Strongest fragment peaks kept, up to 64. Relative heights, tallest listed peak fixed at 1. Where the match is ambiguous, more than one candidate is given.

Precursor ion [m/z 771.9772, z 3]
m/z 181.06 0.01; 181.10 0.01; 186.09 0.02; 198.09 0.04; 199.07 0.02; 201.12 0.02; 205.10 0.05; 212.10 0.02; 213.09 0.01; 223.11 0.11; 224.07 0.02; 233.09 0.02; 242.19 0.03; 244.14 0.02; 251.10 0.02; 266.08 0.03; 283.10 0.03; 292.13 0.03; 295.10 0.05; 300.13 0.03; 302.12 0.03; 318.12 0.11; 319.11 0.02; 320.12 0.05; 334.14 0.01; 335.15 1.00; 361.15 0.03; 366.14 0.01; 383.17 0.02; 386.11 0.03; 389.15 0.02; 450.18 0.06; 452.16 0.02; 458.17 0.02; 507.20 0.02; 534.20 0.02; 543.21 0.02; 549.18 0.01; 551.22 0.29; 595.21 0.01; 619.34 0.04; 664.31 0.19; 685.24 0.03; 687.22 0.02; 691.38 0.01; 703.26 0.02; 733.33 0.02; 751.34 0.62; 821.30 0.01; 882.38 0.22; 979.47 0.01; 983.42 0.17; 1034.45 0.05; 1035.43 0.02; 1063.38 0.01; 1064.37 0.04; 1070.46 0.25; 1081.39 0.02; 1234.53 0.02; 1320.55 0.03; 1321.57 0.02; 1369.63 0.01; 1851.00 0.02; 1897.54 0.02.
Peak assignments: 186.09 [GQ internal]; 201.12 [SI internal]; 223.11 [SY-CO internal]; 233.09 [SY-H2O internal]; 251.10 [SY internal]; 283.10 [b3-NH3]; 292.13 [YQ internal]; 300.13 [b3]; 318.12 [y2-NH3]; 335.15 [y2]; 450.18 [y3]; 452.16 [C[+57.0215]YQ internal]; 534.20 [y4-NH3]; 543.21 [b5]; 551.22 [y4]; 664.31 [y5]; 685.24 [b6-H2O]; 703.26 [b6]; 733.33 [y6-H2O]; 751.34 [y6]; 882.38 [y7]; 983.42 [y8]; 1063.38 [b9-H2O]; 1064.37 [b9-NH3]; 1070.46 [y9]; 1081.39 [b9]; 1320.55 [y11]
Rank 1: NGQT[+27.9949]NC[+57.0215]YQSYSTMSITDC[+57.0215]R (confidence 70%)
Observed mass: 2312.910 Da

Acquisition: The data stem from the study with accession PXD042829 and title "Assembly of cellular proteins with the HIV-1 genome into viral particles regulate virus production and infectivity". organism=Homo sapiens. Sample conditions: strain: SupT1; material: virion RNA interactome capture eluate (oligo(dT) capture of purified viral particles). Peptides were produced with trypsin as the protease. Run on Q Exactive. Where isotope peaks gave a fragment's charge, it was converted to its singly charged m/z.